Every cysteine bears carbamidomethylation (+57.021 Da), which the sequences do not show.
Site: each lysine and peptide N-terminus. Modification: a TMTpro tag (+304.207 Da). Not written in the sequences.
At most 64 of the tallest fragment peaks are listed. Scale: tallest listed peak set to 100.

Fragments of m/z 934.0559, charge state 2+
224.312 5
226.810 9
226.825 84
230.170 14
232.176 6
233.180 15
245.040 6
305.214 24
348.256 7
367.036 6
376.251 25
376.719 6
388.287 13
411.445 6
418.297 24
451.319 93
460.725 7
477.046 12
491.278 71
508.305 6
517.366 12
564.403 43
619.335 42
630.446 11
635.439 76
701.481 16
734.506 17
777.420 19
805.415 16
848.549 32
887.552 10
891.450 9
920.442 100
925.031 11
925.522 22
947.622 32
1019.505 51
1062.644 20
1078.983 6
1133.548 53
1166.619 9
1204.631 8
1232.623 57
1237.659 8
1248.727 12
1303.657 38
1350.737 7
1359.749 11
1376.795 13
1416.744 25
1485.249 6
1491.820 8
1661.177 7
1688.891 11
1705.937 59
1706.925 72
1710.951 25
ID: IVIAGEITEADK
Confidence in the match: 99%
Calculated mass: 1866.0959 Da
Error: +0.7 ppm
Matched intensity: 18%
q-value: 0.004
Measured neutral mass: 1866.097 Da
Marked peaks: {"whole tag": 305.21, "b1": 418.30, "y1": 451.32, "b2": 517.37, "y9(2+)": 619.34, "b3": 630.45, "b4": 701.48, "b6": 887.55, "y8": 1166.62, "y9": 1237.66, "y10": 1350.74}
Probable co-eluting peptide: ADQWDVNVALK, 2+, precursor 934.03. Ions: b2 491.28, y2 564.40, y3 635.44, y4 734.51, b4 805.42, y5 848.55, b5 920.44, y6 947.62, b6 1019.51, y7 1062.64, b7 1133.55, b8 1232.62, y8 1248.73, b9 1303.66, b10 1416.74

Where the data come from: Digestion protease: trypsin. The instrument used was Orbitrap Fusion Lumos.